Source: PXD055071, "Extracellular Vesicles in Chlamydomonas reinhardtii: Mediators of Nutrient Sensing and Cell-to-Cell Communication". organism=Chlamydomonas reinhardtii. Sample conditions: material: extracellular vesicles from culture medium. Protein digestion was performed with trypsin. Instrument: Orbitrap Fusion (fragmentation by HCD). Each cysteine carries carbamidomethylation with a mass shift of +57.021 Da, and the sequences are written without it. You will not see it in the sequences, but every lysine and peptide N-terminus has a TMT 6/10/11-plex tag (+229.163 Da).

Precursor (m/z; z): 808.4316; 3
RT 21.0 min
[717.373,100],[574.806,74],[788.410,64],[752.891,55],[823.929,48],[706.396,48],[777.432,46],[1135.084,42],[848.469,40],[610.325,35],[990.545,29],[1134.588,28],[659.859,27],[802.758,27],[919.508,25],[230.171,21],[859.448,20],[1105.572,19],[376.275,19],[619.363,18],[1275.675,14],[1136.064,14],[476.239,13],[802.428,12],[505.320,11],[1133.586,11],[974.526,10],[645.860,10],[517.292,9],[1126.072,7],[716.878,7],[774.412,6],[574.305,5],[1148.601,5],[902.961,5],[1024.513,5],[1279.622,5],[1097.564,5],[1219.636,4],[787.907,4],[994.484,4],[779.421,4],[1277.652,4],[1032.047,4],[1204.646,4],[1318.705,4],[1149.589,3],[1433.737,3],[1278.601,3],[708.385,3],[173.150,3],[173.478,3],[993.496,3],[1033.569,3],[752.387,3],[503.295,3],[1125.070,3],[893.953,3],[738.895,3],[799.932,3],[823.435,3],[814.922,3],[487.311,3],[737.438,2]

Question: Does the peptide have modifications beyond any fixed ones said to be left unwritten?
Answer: No.

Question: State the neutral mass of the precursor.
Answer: The neutral mass is 2422.273 Da, from (m/z − 1.00728) × 3.

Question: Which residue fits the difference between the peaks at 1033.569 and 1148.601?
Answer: A difference of 115.032 is observed; it matches aspartate (D), residue mass 115.027.

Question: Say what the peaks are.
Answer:
376.275  y1 +K
505.320  y2 +E
619.363  y3 +N
706.396  y4 +S
777.432  y5 +A
848.469  y6 +A
919.508  y7 +A
990.545  y8 +A
1105.572  y9 +D
1204.646  y10 +V
1275.675  y11 +A
974.526  y15²⁺
1032.047  y16²⁺ +D
476.239  b2 +MD
1033.569  b5 +KAE
517.292  b5²⁺
1148.601  b6 +D
574.806  b6²⁺
1219.636  b7 +A
610.325  b7²⁺
1318.705  b8 +V
659.859  b8²⁺
1433.737  b9 +D
717.373  b9²⁺
752.891  b10²⁺ +A
788.410  b11²⁺ +A
823.929  b12²⁺ +A
859.448  b13²⁺ +A
902.961  b14²⁺ +S
1024.513  b16²⁺ +NE
487.311  y2-H2O
814.922  b12-H2O²⁺
893.953  b14-H2O²⁺
802.428  precursor-H2O³⁺
802.758  precursor-NH3³⁺
230.171  tag ion

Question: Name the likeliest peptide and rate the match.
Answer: MDKAEDAVDAAAASNEK
Conf.: 99%

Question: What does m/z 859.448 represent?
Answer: m/z 859.448 = b13²⁺; the first 13 residues (MDKAEDAVDAAAA), charge 2+.

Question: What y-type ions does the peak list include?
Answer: y1, y2, y3, y4, y5, y6, y7, y8, y9, y10, y11, y15 and y16.

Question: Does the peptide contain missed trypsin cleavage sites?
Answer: After K3; 1 in total.

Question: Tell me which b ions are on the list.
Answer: b2, b5, b6, b7, b8, b9, b10, b11, b12, b13, b14 and b16.